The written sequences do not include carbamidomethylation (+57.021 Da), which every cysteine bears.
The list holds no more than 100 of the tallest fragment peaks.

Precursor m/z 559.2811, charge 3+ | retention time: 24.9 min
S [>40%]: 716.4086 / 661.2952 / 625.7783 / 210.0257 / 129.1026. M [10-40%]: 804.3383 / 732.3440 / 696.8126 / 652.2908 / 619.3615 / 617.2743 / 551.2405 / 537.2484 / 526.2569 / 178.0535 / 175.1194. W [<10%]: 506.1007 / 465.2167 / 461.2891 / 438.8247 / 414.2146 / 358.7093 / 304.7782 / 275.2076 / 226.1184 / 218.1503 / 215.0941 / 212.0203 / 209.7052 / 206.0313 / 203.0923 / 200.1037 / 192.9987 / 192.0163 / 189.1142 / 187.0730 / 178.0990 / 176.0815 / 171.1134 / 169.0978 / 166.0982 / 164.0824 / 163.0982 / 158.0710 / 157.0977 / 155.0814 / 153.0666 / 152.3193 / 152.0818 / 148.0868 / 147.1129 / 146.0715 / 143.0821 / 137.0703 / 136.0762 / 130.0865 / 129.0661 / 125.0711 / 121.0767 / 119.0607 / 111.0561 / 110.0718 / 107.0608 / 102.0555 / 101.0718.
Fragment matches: 147.11 [y1 +K], 275.21 [y2 +K], 461.29 [y3 +W], 619.36 [y5 +TG], 716.41 [y6 +P], 358.71 [y6++], 157.10 [b2 +GV], 130.09 [y1-NH3], 129.10 [a2], 102.06 [E immonium]
Top hit: GVADKSGSEEPTGWKK
Confidence: fairly high, 90%
Competing matches: none close
Modified residues: none
Formula: C72H114N20O26
Calculated mass: 1674.8213 Da
Mass error: +0.1 ppm
Intensity explained: 31%
Bond coverage: 6 of 15
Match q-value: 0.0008
Source protein: Glycerol-3-phosphate acyltransferase (CHLRE_06g273250v5, H9CTH0)
Position in protein: 431-446
Organism: Chlamydomonas reinhardtii
Stretches of unproven order: G1-V2, A3-E10, T12-G13

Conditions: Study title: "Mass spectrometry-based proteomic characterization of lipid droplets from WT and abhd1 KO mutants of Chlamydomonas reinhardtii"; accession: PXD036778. Organism: Chlamydomonas reinhardtii. Lipid droplets isolated by sucrose gradient flotation from French-press lysed N-starved cells, detergent and salt washed, trypsin digested, nanoLC-MS/MS on Q Exactive HF, label-free. For digestion, trypsin was used. Recorded on Q Exactive HF.